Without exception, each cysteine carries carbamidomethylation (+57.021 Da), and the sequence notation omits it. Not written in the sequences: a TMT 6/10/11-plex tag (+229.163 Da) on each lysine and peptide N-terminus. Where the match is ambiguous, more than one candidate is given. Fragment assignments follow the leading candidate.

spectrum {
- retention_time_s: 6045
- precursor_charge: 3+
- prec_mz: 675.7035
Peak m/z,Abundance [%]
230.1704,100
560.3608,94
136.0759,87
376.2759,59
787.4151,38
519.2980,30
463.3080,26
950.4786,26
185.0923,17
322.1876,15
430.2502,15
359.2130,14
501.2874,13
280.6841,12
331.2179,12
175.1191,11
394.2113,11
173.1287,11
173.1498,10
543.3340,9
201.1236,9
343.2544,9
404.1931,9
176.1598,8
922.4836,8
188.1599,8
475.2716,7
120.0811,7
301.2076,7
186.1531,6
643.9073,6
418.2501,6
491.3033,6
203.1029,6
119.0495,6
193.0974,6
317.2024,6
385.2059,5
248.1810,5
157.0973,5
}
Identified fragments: [(136.0759, "immonium Y"), (157.0973, "internal PS-CO"), (173.1287, "internal VT-CO"), (185.0923, "internal PS"), (201.1236, "internal VT"), (203.1029, "internal TT"), (230.1704, "tag ion"), (280.6841, "y(3)++"), (317.2024, "b(1)"), (376.2759, "y(1)"), (418.2501, "b(2)"), (463.3080, "y(2)"), (491.3033, "a(3)"), (501.2874, "b(3)-H2O"), (519.2980, "b(3)"), (543.3340, "y(3)-NH3"), (560.3608, "y(3)"), (787.4151, "b(7)"), (922.4836, "a(8)"), (950.4786, "b(8)")]
Candidate sequences:
1. STTPGGGYVTTVDPSK	very high, 99%
Elemental formula: C83[13C]8H147N19[15N]2O30
Calculated mass: 2024.0832 Da
Error: +2.7 ppm
Cleavages seen: 8 of 15
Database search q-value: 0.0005
Residues the ladder does not order: P4-G7, V9-D13

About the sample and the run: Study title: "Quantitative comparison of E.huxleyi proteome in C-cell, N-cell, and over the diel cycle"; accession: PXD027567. The sample material stems from Emiliania huxleyi. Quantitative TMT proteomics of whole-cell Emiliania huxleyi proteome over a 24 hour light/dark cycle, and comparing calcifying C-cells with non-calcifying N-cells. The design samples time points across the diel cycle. Proteins were digested with trypsin. The instrument was Q Exactive HF, and the fragmentation method was HCD.